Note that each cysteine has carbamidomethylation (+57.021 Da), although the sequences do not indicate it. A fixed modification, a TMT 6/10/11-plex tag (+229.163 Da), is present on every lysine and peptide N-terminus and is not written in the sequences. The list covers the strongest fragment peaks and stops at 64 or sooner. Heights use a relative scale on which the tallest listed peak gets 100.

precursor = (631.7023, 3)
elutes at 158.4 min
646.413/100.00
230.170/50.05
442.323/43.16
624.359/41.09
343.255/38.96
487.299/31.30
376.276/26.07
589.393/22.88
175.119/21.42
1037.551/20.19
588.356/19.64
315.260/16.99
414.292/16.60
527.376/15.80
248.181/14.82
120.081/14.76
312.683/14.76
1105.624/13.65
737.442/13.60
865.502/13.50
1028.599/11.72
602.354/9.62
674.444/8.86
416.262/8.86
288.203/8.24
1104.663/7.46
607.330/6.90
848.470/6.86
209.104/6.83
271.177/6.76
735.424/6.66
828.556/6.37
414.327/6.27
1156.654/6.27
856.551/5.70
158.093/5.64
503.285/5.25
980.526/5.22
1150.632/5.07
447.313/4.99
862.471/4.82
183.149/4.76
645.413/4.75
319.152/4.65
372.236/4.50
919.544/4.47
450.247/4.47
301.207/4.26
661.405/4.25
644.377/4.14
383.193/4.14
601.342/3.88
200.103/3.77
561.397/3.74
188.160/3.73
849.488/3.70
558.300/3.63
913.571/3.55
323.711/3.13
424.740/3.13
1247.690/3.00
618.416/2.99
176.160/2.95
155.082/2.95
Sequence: LVFGPLGDQLHAQLR
Match probability: 0.99
Calculated mass: 1892.0835 Da
Precursor mass error: +0.8 ppm
Explained intensity: 73%
Backbone bonds with an ion: 14 of 14
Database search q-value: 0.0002
Protein match: ETS-related transcription factor Elf-3 (ELF3, P78545)
Neutral mass: 1892.085 Da
Residues whose order the peaks leave open: none
What each peak is: y(1) = 175.12; y(2) = 288.20; y(3) = 416.26; y(4) = 487.30; y(5) = 624.36; y(5)(2+) = 312.68; y(6) = 737.44; y(7) = 865.50; y(8) = 980.53; y(9) = 1037.55; y(10) = 1150.63; y(11) = 1247.69; b(1) = 343.26; b(2) = 442.32; b(3) = 589.39; b(4) = 646.41; b(6) = 856.55; b(7) = 913.57; b(8) = 1028.60; b(9) = 1156.65; y(1)-17 = 158.09; y(2)-17 = 271.18; y(5)-17 = 607.33; y(7)-17 = 848.47; y(7)-17(2+) = 424.74; a(1) = 315.26; a(2) = 414.33; a(3) = 561.40; a(4) = 618.42; a(6) = 828.56; int(GP) = 155.08; int(AQ) = 200.10; int(HA) = 209.10; int(PLGD) = 383.19; int(QLHA) = 450.25; imm. F = 120.08; intact tag = 230.17
Likely also present: LALFPDK, charge 2, m/z 631.40; its peaks: y(1) = 376.28; b(2) = 414.29; b(3) = 527.38; y(3) = 588.36; b(4) = 674.44; y(4) = 735.42; y(6) = 919.54

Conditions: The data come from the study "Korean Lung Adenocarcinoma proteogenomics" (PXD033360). Organism: Homo sapiens. Experimental condition: material: lung tissue; clinical group: never-smoker lung adenocarcinoma without EGFR or ALK alteration; extract: tryptic peptides, high-pH reversed-phase fraction, global proteome; fraction: 24. Cleaved with trypsin. Instrument used: Q Exactive. Fragmentation used: HCD.